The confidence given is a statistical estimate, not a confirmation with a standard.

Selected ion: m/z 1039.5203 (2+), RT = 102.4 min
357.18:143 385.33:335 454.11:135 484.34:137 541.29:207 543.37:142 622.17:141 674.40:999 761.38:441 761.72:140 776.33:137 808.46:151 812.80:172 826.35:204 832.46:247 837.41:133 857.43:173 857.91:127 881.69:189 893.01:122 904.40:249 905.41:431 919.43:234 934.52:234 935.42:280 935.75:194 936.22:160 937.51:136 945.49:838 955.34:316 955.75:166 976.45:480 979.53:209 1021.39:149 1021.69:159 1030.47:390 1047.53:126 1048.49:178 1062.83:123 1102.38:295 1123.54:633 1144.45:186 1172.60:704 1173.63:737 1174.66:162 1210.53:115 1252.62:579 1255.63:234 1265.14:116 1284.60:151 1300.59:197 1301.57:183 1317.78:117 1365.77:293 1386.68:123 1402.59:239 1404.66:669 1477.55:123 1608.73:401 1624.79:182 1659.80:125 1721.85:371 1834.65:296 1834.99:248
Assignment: STPAIGDALEFGSASPGYLPK
Probability: 99%
Molecular formula: C94H144N22O31; Precursor error: -5.2 ppm; Bond coverage: 13 of 20; From protein: Uncharacterized protein (AB1Y20_014788, A0AB34IBP6); Position in protein: 21-41
Marked peaks:
  674.40 y6
  761.38 y7
  832.46 y8
  919.43 y9
  976.45 y10
  1123.54 y11
  1252.62 y12
  1365.77 y13
  776.33 y15(2+)
  1608.73 y16
  1721.85 y17
  945.49 y19(2+)
  826.35 b9
  955.34 b10
  1102.38 b11
  1404.66 b15
  1834.99 b19
  808.46 b9-18
  937.51 b10-18
  1386.68 b15-18
  357.18 b4 or y3
  1030.47 parent-18(2+)

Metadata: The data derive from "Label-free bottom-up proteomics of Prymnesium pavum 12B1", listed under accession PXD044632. This one is from Prymnesium parvum. Recorded for this sample: strain: 12B1; material: lyophilized cell pellet; extract: tryptic peptides (urea/SDS lysate). The proteins had been digested by trypsin. Instrument: Orbitrap Fusion (fragmentation by CID). MS2 resolution: low (0.5 m/z tolerance).